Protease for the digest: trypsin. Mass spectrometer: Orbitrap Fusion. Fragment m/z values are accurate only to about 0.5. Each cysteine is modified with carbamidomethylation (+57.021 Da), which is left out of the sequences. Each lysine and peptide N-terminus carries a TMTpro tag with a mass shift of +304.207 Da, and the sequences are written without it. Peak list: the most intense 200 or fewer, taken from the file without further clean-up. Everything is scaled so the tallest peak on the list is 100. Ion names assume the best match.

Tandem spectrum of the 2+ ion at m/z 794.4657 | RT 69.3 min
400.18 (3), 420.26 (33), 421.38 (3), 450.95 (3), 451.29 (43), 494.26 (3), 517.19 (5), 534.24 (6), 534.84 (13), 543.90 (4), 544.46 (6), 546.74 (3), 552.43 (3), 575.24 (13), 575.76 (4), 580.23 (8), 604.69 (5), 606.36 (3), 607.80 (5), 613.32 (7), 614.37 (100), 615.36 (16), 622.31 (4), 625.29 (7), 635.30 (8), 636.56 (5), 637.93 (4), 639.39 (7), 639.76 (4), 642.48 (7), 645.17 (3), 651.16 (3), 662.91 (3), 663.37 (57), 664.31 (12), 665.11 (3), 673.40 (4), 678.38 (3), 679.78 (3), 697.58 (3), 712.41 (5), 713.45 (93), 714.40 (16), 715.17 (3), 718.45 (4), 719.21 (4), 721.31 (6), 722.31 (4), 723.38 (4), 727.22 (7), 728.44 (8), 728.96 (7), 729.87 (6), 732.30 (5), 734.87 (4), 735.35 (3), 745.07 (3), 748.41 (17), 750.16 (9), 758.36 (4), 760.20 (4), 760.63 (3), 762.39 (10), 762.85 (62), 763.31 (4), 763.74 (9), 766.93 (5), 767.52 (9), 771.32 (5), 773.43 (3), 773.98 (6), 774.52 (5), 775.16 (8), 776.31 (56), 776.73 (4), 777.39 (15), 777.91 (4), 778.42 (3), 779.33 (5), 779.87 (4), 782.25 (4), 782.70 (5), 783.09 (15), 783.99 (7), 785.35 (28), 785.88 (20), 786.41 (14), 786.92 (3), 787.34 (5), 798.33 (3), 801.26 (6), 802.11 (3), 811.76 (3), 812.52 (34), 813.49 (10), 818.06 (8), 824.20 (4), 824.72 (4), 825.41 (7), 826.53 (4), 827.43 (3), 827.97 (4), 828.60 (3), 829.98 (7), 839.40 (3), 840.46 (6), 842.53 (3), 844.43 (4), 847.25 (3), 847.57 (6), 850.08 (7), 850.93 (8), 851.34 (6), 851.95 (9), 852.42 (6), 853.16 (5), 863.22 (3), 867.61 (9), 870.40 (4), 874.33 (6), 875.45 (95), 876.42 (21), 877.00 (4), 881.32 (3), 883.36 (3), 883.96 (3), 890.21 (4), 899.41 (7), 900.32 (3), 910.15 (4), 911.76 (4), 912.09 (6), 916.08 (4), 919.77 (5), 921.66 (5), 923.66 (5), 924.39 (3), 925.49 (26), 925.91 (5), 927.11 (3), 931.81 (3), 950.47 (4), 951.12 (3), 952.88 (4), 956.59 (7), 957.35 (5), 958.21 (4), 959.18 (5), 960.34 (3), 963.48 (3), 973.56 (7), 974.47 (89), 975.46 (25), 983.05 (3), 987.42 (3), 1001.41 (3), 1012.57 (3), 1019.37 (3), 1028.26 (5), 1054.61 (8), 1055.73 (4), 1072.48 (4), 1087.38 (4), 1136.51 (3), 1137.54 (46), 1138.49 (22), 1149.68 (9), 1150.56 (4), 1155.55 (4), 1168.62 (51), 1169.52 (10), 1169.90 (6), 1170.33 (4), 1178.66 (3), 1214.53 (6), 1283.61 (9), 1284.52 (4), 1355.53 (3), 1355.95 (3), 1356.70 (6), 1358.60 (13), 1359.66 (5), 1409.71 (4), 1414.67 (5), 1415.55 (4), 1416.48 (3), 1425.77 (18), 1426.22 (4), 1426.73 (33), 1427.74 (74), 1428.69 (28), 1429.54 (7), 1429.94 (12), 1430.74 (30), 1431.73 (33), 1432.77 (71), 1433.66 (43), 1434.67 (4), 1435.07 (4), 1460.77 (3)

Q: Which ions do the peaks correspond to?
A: y(2) (614.37), b(5) (875.45), y(3) (713.45), b(6) (974.47), b(3) (663.37), b(4) (776.31), y(7) (1168.62), b(7) (1137.54), y(1) (451.29), y(4) (812.52), b(1) (420.26), prec-18(2+) (785.35), y(5) (925.49), b(6) 13C (975.46), b(7) 13C (1138.49), b(5) 13C (876.42), a(4) (748.41), y(2) 13C (615.36), y(3) 13C (714.40), b(3) 13C (664.31), y(4) 13C (813.49), y(7) 13C (1169.52), y(6) (1054.61), a(3) (635.30), b(2) (534.24), b(2)-17 (517.19), b(4)-18 (758.36), y(6) 13C (1055.73), b(1) 13C (421.38)

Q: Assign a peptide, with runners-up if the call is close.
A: DNELVVYK
How sure: 99%